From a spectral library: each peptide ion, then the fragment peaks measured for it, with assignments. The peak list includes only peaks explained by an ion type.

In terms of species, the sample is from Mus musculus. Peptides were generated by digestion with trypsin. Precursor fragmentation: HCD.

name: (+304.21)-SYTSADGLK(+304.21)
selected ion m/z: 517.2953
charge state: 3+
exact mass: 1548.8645
mass/charge|abundance|Ion
136.076|12|imm Y
159.077|3|internal SA
173.056|2|internal DG
244.093|3|internal ADG
274.104|4|internal SAD
282.706|2|y2++
305.214|5|intact tag
392.247|9|b1+
451.320|100|y1+
555.310|16|b2+
564.404|10|y2+
621.425|20|y3+
628.363|2|a3+
638.347|7|b3-H2O+
656.357|16|b3+
725.380|20|b4-H2O+
736.451|11|y4+
743.390|16|b4+
796.415|4|b5-H2O+
814.427|7|b5+
876.507|4|y6-H2O+
929.451|8|b6+
986.474|29|b7+
Probability correct: 0.99

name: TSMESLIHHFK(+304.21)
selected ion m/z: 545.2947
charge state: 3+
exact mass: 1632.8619
mass/charge|abundance|Ion
120.081|5|imm F
161.092|66|a2+
171.077|8|b2-H2O+
189.087|43|b2+
191.085|15|internal SM-CO
219.080|5|internal SM
233.096|9|internal ME-CO
247.131|3|internal HH-CO
251.150|5|internal IH
261.091|12|internal ME
275.125|10|internal HH
302.117|15|b3-H2O+
305.215|8|intact tag
320.128|3|b3+
330.112|4|internal SME-H2O
348.123|7|internal SME
368.228|27|y3++
436.757|43|y4++
451.267|6|internal SLIH
451.321|37|y1+
461.206|3|internal MESL
482.602|5|y9+++
493.300|17|y5++
549.841|13|y6++
593.357|69|y7++
598.389|64|y2+
648.873|27|y8-H2O++
657.878|84|y8++
714.393|5|y9-H2O++
723.399|100|y9++
735.448|63|y3+
757.909|7|y10-H2O++
766.915|35|y10++
872.508|22|y4+
985.592|3|y5+
Probability correct: 0.99

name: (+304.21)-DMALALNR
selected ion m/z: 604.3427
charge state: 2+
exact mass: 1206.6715
mass/charge|abundance|Ion
158.092|9|y1-NH3+
175.119|53|y1+
272.135|21|y2-NH3+
289.162|7|y2+
305.214|15|intact tag
385.220|7|y3-NH3+
420.242|32|b1+
473.284|8|y4+
551.283|8|b2+
586.369|5|y5+
595.337|18|precursor-H2O++
595.830|19|precursor-NH3++
622.319|33|b3+
657.405|8|y6+
707.407|5|a4+
735.403|37|b4+
788.445|100|y7+
806.441|56|b5+
919.524|24|b6+
1033.568|14|b7+
Probability correct: 0.99